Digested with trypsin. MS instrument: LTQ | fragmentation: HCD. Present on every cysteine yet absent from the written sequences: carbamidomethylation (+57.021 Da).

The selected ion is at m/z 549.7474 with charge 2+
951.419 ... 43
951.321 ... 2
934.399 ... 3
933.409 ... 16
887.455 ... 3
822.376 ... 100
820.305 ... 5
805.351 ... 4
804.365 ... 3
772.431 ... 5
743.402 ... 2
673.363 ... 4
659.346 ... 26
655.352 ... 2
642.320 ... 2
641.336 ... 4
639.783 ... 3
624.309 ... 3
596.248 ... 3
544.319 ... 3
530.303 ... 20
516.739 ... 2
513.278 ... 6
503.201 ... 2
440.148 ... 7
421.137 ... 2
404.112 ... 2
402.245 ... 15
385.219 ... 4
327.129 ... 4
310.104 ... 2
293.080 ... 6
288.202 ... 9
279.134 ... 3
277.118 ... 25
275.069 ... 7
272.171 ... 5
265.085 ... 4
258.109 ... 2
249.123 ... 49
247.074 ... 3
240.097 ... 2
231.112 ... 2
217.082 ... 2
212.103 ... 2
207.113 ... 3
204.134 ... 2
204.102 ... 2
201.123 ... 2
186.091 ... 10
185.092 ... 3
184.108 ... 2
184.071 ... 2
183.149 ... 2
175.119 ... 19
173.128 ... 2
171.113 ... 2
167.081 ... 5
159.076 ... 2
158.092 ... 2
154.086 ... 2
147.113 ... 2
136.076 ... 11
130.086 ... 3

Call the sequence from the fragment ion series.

Precursor neutral mass is 1097.480 Da (m/z 549.7474, charge state 2+).

We read the y series from the C-terminus, starting from water plus a proton (19.018):
y1 175.119: +156.101 = R
y2 288.202: +113.083 = L/I
y3 402.245: +114.043 = N
y4 530.303: +128.058 = Q
y5 659.346: +129.043 = E
y6 822.376: +163.030 = M(+31.99)
y7 951.419: +129.043 = E
End of the y ladder to MH+: 147.07 = F

The b ions, taken from the N-terminus, build up from a proton (1.007):
b2 277.118: +276.111 = a gap (could be E + F, in either order)
b3 440.148: +163.030 = M(+31.99)

We match the spectrum to FEM(diox)EQNLR, calculated mass 1097.481 Da. Caveat: nothing in these steps tells L from I.

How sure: fairly high, 90%
Identified fragments: 158.092 -> y1-17, 175.119 -> y1, 240.097 -> internal EQ-18, 249.123 -> a2, 258.109 -> internal EQ, 265.085 -> internal EM(diox)-28, 275.069 -> internal EM(diox)-18, 277.118 -> b2, 288.202 -> y2, 293.080 -> internal EM(diox), 385.219 -> y3-17, 402.245 -> y3, 421.137 -> internal M(diox)EQ, 440.148 -> b3, 513.278 -> y4-17, 530.303 -> y4, 641.336 -> y5-18, 642.320 -> y5-17, 659.346 -> y5, 804.365 -> y6-18, 805.351 -> y6-17, 822.376 -> y6, 933.409 -> y7-18, 934.399 -> y7-17, 951.419 -> y7